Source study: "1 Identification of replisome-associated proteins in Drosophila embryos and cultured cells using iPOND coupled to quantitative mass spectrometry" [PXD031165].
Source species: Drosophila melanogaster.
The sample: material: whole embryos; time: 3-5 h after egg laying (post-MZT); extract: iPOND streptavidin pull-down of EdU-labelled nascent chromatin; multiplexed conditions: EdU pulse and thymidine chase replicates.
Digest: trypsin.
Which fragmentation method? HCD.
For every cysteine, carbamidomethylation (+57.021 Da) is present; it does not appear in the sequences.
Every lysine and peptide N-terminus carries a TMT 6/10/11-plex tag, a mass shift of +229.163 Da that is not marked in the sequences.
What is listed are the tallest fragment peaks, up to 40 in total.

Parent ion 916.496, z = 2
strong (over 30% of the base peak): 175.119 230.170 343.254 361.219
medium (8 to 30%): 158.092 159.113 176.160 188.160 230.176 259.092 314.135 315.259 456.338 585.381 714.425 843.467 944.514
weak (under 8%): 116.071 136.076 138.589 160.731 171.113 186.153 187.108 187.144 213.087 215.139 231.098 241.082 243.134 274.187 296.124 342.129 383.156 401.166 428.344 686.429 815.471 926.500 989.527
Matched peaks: y1 +R 175.119, y2 +V 274.187, y3 +S 361.219, y9 989.527, b1 +L 343.254, b2 +L 456.338, b3 +E 585.381, b4 +E 714.425, b5 +E 843.467, b6 +T 944.514, y1-NH3 158.092, b6-H2O 926.500, a1 315.259, a2 428.344, a4 686.429, a5 815.471, internal-SV-CO 159.113, internal-SV 187.108, internal-TL-CO 187.144, internal-ET-H2O 213.087, internal-TL 215.139, internal-ET 231.098, internal-EE-H2O 241.082, internal-LE 243.134, internal-EE 259.092, internal-PTD-H2O 296.124, internal-PTD 314.135, internal-PTDS 401.166, whole tag 230.170
Peptide: LLEEETLTPTDSVR
Estimated probability: 99%
Formula: C76[13C]4H135N18[15N]O29
Theoretical neutral mass: 1830.9778 Da
Matched intensity: 86%
Protein: RNA polymerase II-associated factor 1 homolog (atms, Q9VN55)
Species: Drosophila melanogaster
Measured neutral mass: 1830.977 Da
Order not shown by the fragments: L7-D11